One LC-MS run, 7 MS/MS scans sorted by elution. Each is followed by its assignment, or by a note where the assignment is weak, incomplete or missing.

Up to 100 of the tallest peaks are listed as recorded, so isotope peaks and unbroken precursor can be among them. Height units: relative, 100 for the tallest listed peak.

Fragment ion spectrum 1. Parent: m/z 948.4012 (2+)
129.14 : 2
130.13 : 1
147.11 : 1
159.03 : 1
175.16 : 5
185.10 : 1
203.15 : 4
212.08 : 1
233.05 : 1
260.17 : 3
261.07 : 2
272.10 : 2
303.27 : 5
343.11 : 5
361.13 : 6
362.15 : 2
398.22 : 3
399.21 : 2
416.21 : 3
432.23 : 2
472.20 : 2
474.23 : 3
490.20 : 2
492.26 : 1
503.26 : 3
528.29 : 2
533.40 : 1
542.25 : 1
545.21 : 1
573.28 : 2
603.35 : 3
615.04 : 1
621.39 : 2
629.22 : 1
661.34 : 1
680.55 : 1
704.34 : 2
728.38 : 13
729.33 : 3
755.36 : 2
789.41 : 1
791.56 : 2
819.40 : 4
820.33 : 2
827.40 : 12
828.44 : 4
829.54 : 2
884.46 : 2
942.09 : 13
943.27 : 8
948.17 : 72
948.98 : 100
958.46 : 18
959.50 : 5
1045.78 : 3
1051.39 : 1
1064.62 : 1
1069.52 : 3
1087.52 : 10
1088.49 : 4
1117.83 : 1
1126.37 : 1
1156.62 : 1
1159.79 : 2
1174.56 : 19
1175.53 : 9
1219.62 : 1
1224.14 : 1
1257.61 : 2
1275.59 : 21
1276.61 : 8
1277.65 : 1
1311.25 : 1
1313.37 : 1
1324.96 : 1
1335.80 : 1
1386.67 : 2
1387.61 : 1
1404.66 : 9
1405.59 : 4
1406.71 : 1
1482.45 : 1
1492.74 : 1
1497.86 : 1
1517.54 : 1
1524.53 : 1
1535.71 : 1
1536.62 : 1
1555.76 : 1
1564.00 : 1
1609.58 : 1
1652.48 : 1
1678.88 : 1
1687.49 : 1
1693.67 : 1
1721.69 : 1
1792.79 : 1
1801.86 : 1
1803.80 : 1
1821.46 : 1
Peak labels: 185.10 b(2)-H2O; 203.15 b(2); 260.17 b(3); 303.27 y(2); 343.11 b(4)-H2O; 361.13 b(4); 432.23 y(3); 474.23 b(5)-H2O; 492.26 b(5); 503.26 y(4); 603.35 b(6)-H2O; 621.39 b(6); 704.34 b(7)-H2O; 728.38 y(7); 729.33 y(7) M+1; 827.40 y(8); 828.44 y(8) M+1; 958.46 y(9); 959.50 y(9) M+1; 1051.39 b(10)-H2O; 1087.52 y(10); 1088.49 y(10) M+1; 1156.62 y(11)-H2O; 1174.56 y(11); 1175.53 y(11) M+1; 1257.61 y(12)-H2O; 1275.59 y(12); 1276.61 y(12) M+1; 1386.67 y(13)-H2O; 1404.66 y(13); 1405.59 y(13) M+1; 1535.71 y(14); 1536.62 y(14) M+1; 1721.69 b(17)
Matches:
  MAGTMETSEMVN[Ammonia-loss]GAAEQR 70%

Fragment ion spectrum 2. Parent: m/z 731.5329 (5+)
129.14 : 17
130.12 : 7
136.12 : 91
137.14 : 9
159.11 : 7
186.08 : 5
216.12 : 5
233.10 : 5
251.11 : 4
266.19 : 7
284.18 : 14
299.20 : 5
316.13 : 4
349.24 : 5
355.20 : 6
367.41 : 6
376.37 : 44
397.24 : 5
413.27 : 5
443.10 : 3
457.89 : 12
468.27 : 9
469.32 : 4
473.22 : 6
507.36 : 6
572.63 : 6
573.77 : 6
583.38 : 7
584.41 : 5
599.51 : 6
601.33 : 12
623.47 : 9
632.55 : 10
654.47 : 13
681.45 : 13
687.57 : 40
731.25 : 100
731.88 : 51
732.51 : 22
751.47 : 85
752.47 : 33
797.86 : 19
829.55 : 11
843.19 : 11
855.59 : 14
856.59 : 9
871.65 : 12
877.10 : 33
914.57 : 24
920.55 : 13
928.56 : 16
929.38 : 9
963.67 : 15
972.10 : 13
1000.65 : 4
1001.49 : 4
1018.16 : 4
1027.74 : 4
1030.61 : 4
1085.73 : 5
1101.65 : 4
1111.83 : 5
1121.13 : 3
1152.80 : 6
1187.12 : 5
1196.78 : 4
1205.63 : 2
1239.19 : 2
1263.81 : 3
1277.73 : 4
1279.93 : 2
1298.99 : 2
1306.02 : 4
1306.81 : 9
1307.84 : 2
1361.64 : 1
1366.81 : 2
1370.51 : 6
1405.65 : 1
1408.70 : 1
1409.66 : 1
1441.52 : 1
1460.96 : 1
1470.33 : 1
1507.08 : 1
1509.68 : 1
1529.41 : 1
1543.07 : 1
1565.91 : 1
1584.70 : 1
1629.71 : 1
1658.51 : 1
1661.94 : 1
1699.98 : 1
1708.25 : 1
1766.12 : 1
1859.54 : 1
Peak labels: 129.14 a(1) or y(1)-H2O; 136.12 imm. Y; 266.19 y(2)-H2O; 284.18 y(2); 355.20 y(3); 376.37 y(7)++; 457.89 y(8)++; 468.27 y(4); 469.32 y(4) M+1; 473.22 b(4); 507.36 b(9)++; 601.33 b(5); 632.55 b(11)++; 654.47 y(6); 681.45 b(6)-NH3; 751.47 y(7); 752.47 y(7) M+1; 797.86 b(14)++ or b(21)+++; 855.59 b(15)++; 914.57 y(8); 963.67 b(17)++ or y(17)-H2O++; 1027.74 b(18)++; 1152.80 b(20)++; 1263.81 b(11); 1306.02 b(23)++
Matches:
  RGQMKPSVESYSEDDESKFCSYGQYPADLAHK with an M+1 precursor 98%
Explained intensity: 47%
Bonds covered: 14 of 31

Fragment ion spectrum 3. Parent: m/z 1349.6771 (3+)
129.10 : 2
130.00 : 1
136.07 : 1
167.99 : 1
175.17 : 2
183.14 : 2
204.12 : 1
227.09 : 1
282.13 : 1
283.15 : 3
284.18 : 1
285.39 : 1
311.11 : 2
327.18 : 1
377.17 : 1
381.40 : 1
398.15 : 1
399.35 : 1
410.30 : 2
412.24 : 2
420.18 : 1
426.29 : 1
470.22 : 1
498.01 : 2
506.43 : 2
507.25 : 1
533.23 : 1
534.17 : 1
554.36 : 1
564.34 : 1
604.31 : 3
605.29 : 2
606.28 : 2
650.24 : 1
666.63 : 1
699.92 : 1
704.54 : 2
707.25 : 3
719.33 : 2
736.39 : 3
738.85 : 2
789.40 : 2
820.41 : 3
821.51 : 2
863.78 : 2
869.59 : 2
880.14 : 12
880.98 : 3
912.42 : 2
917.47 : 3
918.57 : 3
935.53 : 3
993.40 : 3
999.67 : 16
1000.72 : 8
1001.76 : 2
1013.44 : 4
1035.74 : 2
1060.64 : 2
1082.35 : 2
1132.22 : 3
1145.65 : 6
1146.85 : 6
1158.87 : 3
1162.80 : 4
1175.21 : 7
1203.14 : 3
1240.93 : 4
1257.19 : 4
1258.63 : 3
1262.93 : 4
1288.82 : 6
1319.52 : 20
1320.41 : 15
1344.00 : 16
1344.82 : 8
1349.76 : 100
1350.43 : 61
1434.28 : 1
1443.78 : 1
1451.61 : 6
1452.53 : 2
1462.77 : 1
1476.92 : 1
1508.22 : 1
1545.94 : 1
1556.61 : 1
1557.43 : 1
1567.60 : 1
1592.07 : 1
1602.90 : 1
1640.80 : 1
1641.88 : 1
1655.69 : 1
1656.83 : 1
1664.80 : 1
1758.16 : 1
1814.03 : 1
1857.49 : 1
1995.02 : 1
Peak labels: 136.07 imm. Y; 175.17 y(1); 283.15 a(2); 311.11 b(2); 412.24 b(3); 420.18 y(3); 533.23 y(4); 604.31 y(5); 605.29 y(5) M+1; 606.28 b(5)-NH3; 719.33 b(6)-NH3; 736.39 b(6); 789.40 b(7)-H2O; 917.47 y(8); 935.53 b(8); 1082.35 y(20)++; 1132.22 y(21)++; 1145.65 b(10); 1288.82 y(24)++; 1344.00 precursor-H2O+++; 1451.61 y(27)++; 1462.77 y(13); 1758.16 b(33)++
Matches:
  FYTNPIAKPIPQTPESVGNKNNSSSN[Deamidated]VEDTIVALNMR 20%
  FYTNPIAKPIPQTPESVGNKN[Deamidated]NSSSNVEDTIVALNMR 5%
Localization is not certain.

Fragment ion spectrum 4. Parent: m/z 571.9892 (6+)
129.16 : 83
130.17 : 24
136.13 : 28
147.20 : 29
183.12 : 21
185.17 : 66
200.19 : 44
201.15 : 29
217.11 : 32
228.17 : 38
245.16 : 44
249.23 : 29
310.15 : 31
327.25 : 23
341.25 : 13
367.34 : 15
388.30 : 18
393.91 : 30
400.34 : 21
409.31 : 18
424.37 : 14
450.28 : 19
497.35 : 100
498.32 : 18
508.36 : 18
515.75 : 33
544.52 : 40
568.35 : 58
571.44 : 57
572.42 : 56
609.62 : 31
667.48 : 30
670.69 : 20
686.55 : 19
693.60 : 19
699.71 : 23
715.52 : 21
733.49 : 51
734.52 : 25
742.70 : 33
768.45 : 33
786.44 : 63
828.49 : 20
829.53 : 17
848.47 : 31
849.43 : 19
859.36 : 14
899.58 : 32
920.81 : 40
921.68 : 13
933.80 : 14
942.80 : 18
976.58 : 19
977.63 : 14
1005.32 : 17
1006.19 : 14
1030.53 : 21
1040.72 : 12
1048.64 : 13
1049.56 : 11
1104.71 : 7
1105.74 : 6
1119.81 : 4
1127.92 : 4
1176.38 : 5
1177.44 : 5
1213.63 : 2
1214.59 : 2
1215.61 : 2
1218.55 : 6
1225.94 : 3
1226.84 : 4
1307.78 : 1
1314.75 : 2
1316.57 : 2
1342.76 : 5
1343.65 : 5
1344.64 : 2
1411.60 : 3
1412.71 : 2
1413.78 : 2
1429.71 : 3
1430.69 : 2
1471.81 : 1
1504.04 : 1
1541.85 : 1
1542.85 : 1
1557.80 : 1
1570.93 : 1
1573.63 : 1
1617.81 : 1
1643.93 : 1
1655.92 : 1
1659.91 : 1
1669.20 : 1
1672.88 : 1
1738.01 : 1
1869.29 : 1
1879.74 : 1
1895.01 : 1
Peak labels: 129.16 y(1)-H2O; 136.13 imm. Y; 147.20 y(1); 185.17 a(2); 310.15 y(2); 327.25 b(3); 367.34 y(6)++; 409.31 y(3); 508.36 y(4); 609.62 y(10)++; 667.48 b(6); 670.69 b(17)+++; 699.71 b(18)+++; 715.52 y(6)-H2O; 733.49 y(6); 734.52 y(6) M+1; 848.47 y(7); 849.43 y(7) M+1; 859.36 b(15)++; 920.81 y(23)+++; 976.58 y(8); 1005.32 b(17)++; 1048.64 b(18)++; 1104.71 y(9); 1105.74 y(9) M+1; 1225.94 b(21)++
Matches:
  VLNIVKPNVGHFRELYESILQKDPQVVYK with an M+1 precursor 90%
  VLNIVKPNVGHFRELYESILQ[Deamidated]KDPQVVYK 5%
The 1 Da shift has two readings: isotope or deamidation.
Explained intensity: 37%
Bonds covered: 14 of 28

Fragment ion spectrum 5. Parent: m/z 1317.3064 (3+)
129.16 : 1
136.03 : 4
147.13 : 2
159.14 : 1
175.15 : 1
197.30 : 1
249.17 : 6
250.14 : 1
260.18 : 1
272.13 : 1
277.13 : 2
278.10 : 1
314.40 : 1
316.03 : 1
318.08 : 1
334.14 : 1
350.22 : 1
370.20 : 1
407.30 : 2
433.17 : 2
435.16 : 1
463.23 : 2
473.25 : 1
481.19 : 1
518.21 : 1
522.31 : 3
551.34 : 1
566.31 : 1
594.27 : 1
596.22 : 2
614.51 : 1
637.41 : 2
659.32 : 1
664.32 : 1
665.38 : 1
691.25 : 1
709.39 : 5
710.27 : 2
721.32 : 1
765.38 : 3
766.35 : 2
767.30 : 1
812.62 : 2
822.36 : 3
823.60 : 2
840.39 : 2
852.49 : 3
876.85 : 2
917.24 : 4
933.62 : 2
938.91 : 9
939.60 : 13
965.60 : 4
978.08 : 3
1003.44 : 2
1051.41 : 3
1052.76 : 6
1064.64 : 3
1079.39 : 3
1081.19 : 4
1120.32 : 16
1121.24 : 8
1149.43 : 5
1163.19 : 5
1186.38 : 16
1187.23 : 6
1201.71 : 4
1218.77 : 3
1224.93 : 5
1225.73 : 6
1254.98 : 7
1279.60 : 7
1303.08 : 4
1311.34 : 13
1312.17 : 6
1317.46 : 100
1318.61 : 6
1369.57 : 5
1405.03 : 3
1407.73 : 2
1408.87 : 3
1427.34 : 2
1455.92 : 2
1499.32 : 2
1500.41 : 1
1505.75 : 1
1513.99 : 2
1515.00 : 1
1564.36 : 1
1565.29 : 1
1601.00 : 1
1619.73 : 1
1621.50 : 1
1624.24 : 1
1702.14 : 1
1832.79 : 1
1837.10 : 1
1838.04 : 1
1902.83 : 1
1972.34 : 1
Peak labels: 129.16 y(1)-H2O; 136.03 imm. Y; 147.13 y(1); 249.17 a(2); 260.18 y(2); 277.13 b(2); 334.14 b(3); 407.30 y(3); 463.23 b(4); 522.31 y(4); 566.31 a(5); 594.27 b(5); 637.41 y(5); 691.25 b(6)-H2O; 709.39 b(6); 710.27 b(6) M+1; 765.38 y(6); 766.35 y(6) M+1; 822.36 b(7); 852.49 y(7); 917.24 y(16)++; 965.60 y(8); 1003.44 y(18)++; 1052.76 y(19)++; 1064.64 y(9); 1081.19 y(30)+++; 1163.19 y(32)+++; 1186.38 y(22)++; 1201.71 y(10); 1254.98 y(23)++; 1279.60 y(35)+++; 1369.57 y(25)++; 1405.03 y(26)++; 1564.36 y(29)++
Matches:
  IYGEMDIMSTATQHPAVVGDSVSETQHVLSKDDFLK with an M+1 precursor 70%
  IYGEMDIMSTATQHPAVVGDSVSETQ[Deamidated]HVLSKDDFLK 5%
  IYGEMDIMSTATQ[Deamidated]HPAVVGDSVSETQHVLSKDDFLK 5%

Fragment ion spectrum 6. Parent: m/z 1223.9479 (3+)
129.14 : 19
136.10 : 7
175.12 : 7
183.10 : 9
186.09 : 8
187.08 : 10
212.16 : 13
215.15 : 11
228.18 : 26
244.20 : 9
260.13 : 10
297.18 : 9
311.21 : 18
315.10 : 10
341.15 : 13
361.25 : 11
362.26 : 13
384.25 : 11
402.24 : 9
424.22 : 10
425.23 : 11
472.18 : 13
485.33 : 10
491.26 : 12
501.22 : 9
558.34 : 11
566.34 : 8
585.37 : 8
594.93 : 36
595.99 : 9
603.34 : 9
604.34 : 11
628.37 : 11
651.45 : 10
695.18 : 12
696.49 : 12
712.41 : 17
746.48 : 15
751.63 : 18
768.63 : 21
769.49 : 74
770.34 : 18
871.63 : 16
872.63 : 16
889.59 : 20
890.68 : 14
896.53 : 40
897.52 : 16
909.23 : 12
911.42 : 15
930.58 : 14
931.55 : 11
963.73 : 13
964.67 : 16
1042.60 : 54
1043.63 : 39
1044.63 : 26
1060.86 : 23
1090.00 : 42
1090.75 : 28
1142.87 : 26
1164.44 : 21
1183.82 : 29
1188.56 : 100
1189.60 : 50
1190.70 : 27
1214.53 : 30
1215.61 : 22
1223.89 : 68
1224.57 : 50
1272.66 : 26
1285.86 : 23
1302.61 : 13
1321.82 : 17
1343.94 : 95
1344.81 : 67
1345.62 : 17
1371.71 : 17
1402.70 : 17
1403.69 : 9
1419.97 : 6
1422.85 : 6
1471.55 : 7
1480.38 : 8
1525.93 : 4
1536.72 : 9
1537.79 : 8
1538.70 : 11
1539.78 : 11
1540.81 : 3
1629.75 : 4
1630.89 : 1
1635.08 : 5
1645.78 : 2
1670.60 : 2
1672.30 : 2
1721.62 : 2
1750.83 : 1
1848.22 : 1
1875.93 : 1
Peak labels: 129.14 y(1)-H2O; 228.18 b(2); 297.18 b(3)-H2O; 315.10 b(3); 384.25 b(4)-H2O; 402.24 b(4); 485.33 y(4)-H2O; 594.93 y(10)++; 651.45 y(11)++; 712.41 b(7); 746.48 y(6); 751.63 y(13)++; 872.63 y(15)++; 1042.60 y(18)++; 1164.44 y(20)++; 1188.56 y(10); 1189.60 y(10) M+1; 1214.53 y(21)++; 1321.82 y(24)++; 1402.70 y(12); 1403.69 y(12) M+1; 1422.85 y(26)++; 1471.55 b(15); 1635.08 y(30)++
Matches:
  INSSPNVNTTASGVEDLNIIQ[Deamidated]VTIPDDDNERLSK 40%
  INSSPNVNTTASGVEDLN[Deamidated]IIQVTIPDDDNERLSK 25%
  INSSPNVNTTASGVEDLNIIQVTIPDDDNERLSK with an M+1 precursor 10%

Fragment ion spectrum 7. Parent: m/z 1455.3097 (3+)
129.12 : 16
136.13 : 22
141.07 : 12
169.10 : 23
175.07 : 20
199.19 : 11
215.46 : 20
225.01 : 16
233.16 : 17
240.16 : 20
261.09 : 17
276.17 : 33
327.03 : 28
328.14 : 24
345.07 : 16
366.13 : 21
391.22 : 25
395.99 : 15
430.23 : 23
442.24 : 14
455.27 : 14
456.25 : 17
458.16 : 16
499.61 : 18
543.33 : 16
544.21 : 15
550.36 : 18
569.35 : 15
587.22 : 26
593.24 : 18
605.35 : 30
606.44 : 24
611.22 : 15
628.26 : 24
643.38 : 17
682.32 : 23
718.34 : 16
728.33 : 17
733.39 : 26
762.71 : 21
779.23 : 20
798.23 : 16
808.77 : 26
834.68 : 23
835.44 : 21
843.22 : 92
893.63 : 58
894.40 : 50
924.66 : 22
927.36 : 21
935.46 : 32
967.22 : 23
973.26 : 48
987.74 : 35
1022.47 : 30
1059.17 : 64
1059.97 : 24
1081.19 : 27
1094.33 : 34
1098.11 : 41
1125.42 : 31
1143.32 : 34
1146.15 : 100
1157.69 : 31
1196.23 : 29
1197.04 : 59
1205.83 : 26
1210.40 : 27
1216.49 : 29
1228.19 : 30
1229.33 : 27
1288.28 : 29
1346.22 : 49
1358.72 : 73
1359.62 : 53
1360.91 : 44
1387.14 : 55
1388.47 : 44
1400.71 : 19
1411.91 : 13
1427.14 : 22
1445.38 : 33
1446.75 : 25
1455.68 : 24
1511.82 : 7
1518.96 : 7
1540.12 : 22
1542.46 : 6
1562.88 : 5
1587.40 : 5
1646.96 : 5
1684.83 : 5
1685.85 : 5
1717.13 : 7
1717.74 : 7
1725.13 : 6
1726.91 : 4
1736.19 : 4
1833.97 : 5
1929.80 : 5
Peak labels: 136.13 imm. Y; 175.07 y(1) or b(2); 276.17 y(2); 345.07 b(4)-H2O; 391.22 y(3); 587.22 b(6)-H2O or y(5)-H2O; 605.35 y(5) or b(6); 718.34 b(7); 733.39 y(6); 834.68 y(7); 843.22 y(15)++; 893.63 y(16)++; 935.46 y(8); 1157.69 y(20)++; 1358.72 y(11); 1359.62 y(11) M+1; 1388.47 b(26)++; 1445.38 y(12); 1684.83 y(15); 1685.85 y(15) M+1; 1717.74 a(17); 1929.80 b(36)++
Matches:
  SSSTEILDDGSSYTSQSSSEYYCVTPAASPYYTTQTLDTR with an M+2 precursor 90%
Explained intensity: 27%
Bonds covered: 13 of 39

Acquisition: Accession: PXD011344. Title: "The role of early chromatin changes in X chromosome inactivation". Sample species: Mus musculus. Conditions of this sample: strain: TX1072 female embryonic stem cell line or derived clone; material: embryonic stem cell nuclear extract; extract: anti-FLAG immunoprecipitation, on-bead digest. Protein digestion was performed with trypsin. Acquisition: HCD on Orbitrap Fusion. Fragment tolerance: 0.5 m/z.